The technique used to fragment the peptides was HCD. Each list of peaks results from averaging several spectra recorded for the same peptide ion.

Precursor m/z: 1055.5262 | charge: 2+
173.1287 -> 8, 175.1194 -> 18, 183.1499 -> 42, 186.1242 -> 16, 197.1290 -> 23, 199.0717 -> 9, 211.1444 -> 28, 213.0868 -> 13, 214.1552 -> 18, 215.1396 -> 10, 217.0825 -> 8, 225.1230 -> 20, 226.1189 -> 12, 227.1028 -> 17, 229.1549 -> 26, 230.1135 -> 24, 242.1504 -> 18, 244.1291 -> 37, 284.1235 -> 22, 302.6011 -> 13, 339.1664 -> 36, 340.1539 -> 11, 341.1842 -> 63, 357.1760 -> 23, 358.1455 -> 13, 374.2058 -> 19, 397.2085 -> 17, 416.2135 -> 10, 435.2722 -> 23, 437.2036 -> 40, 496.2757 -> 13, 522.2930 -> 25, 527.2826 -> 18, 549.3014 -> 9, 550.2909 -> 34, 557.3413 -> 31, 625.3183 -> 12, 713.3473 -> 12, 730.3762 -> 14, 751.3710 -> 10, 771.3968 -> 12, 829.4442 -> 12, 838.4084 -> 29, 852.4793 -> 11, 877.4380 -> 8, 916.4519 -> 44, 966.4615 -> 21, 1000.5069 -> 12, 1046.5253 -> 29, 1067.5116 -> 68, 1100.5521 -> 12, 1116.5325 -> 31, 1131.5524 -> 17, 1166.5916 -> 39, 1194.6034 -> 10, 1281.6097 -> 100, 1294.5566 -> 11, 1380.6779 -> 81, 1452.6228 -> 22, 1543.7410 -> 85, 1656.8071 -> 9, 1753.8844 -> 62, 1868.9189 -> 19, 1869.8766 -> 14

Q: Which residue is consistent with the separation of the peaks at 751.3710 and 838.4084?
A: It works out to 87.0374, which fits serine (S) (residue mass 87.0320).

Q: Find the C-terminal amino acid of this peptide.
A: That is arginine (R).

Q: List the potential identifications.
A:
* QLDPIYVDVTQSSNDFLR (0.99)

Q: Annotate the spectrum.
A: 175.1194: y1 | 183.1499: PI-CO internal | 211.1444: PI internal | 213.0868: DP internal | 214.1552: a2 | 225.1230: b2-NH3 | 230.1135: TQ internal | 242.1504: b2 | 339.1664: b3-H2O | 340.1539: b3-NH3 | 357.1760: b3 | 374.2058: PIY internal | 416.2135: VTQS internal | 435.2722: y3 | 437.2036: b4-NH3 | 549.3014: b5-H2O | 550.2909: y4 | 713.3473: b6-NH3 | 730.3762: b6 | 751.3710: y6 | 829.4442: b7 | 838.4084: y7 | 877.4380: y15++ | 966.4615: y8 | 1046.5253: precursor-H2O++ | 1067.5116: y9 | 1166.5916: y10 | 1281.6097: y11 | 1380.6779: y12 | 1543.7410: y13 | 1656.8071: y14 | 1753.8844: y15 | 1868.9189: y16

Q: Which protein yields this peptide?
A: Multidrug efflux pump subunit AcrA (acrA, P0AE06), residues 208 to 225.